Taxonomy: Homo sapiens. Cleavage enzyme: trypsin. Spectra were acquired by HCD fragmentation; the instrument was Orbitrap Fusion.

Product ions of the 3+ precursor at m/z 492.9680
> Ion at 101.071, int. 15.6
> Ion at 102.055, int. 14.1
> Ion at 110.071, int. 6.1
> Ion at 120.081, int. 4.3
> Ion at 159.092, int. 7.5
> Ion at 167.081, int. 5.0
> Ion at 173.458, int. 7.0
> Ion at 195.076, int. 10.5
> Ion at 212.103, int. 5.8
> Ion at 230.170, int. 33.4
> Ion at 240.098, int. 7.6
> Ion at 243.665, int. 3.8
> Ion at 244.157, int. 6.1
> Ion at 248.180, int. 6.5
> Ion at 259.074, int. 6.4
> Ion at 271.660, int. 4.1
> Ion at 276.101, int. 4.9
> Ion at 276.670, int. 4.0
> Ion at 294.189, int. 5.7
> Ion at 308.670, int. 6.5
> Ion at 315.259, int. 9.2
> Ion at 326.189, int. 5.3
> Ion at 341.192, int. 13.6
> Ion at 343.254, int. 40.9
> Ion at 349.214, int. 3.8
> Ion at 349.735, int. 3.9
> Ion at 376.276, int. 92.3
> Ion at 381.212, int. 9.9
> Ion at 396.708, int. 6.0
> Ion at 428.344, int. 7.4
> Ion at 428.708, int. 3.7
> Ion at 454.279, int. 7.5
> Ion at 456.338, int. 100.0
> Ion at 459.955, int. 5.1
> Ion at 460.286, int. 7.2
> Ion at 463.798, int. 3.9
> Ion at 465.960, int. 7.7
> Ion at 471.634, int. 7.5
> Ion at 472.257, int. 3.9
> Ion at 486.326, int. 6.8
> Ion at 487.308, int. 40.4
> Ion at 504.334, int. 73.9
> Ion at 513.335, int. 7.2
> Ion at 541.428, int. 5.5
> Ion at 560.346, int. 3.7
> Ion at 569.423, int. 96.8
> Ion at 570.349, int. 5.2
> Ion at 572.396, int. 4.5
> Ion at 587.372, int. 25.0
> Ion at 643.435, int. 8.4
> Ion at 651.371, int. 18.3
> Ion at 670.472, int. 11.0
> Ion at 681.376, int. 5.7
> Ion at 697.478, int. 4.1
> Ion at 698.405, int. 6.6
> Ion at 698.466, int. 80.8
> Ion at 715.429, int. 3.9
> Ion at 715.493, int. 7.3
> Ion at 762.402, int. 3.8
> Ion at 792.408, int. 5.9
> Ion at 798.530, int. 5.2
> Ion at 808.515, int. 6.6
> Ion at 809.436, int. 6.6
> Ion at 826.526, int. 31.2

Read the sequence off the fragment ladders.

The precursor has m/z 492.9680 and charge 3+, which gives a neutral mass of 1475.882 Da.

y ladder from the C-terminus, baseline water + proton = 19.018:
y1 376.276: +357.258 = K(+229.16)
y2 504.334: +128.058 = Q
y3 651.371: +147.037 = M(+15.99)
Between the last y ion and the whole peptide (MH+): 825.52 = a gap, left open

We read the b series from the N-terminus, starting from a proton (1.007):
b1 343.254: +342.247 = L/I with the terminal +229.16
b2 456.338: +113.084 = L/I
b3 569.423: +113.085 = L/I
b4 698.466: +129.043 = E
b5 826.526: +128.060 = Q
Step from the last b ion to MH+ less water: 632.35 = a gap, left open

The peptide matched here is [TMT6plex]-LILEQM[Oxidation]QK[TMT6plex]; its mass is calculated as 1475.879 Da. The steps do not tell L from I, so the letters chosen there are not shown by the ladders.

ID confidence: secure
Identified fragments: [(376.276, "y1+ +K[TMT6plex]"), (504.334, "y2+ +Q"), (651.371, "y3+ +M[Oxidation]"), (326.189, "y3++"), (341.192, "y6+++ +LEQ"), (343.254, "b1+ +[TMT6plex]-L"), (456.338, "b2+ +I"), (569.423, "b3+ +L"), (698.466, "b4+ +E"), (826.526, "b5+ +Q"), (486.326, "y2-H2O+"), (487.308, "y2-NH3+"), (244.157, "y2-NH3++"), (587.372, "y3-CH4SO+"), (294.189, "y3-CH4SO++"), (715.429, "y4-CH4SO+"), (762.402, "y4-NH3+"), (808.515, "b5-H2O+"), (315.259, "a1+"), (428.344, "a2+"), (541.428, "a3+"), (670.472, "a4+"), (798.530, "a5+"), (471.634, "prec-CH4SO+++"), (276.101, "internal QM[Oxidation]"), (101.071, "immonium Q"), (102.055, "immonium E"), (230.170, "whole tag")]